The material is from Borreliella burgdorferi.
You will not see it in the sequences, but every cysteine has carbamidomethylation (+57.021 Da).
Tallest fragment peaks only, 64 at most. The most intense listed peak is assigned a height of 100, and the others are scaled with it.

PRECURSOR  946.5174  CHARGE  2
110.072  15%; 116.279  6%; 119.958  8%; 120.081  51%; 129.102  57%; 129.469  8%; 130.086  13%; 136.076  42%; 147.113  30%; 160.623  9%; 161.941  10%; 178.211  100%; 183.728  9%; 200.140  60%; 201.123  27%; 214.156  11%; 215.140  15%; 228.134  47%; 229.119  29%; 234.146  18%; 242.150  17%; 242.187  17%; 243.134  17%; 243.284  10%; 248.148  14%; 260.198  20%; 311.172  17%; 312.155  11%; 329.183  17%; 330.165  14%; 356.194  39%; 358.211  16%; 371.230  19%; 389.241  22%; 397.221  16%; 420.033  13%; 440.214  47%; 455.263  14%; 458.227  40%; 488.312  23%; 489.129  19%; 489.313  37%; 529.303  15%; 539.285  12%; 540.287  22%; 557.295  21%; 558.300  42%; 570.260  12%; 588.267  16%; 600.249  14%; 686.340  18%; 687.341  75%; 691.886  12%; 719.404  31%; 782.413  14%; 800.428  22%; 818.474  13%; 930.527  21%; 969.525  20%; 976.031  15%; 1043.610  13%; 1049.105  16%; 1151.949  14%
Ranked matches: none found